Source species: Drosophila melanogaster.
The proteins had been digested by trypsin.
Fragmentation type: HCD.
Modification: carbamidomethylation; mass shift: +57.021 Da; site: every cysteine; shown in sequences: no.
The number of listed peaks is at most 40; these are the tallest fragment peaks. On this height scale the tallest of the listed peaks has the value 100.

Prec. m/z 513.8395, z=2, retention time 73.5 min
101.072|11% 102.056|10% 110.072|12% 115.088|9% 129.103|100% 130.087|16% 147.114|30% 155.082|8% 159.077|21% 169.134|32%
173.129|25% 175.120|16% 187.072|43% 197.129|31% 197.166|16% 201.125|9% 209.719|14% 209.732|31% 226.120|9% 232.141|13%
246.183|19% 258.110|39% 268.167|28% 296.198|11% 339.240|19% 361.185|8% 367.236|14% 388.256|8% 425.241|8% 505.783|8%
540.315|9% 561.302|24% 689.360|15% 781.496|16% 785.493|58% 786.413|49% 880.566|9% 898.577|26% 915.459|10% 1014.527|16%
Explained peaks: [(129.10, "y1-H2O"), (785.49, "y8"), (147.11, "y1"), (898.58, "y9"), (246.18, "y2"), (130.09, "y1-NH3"), (781.50, "b8"), (101.07, "immonium Q"), (880.57, "b9"), (388.26, "y4")]
Rank 1: KIGLQVAAVK (prob. 99%)
Mods: none
Precursor error: +4.6 ppm
Intensity explained: 34%
Backbone bonds with an ion: 5 of 9
Source protein: Heat shock protein 60A (Hsp60A, O02649)
Location: 288-297
Protein's organism: Drosophila melanogaster
Observed mass: 1025.664 Da
Cleavage: one end was not made by the enzyme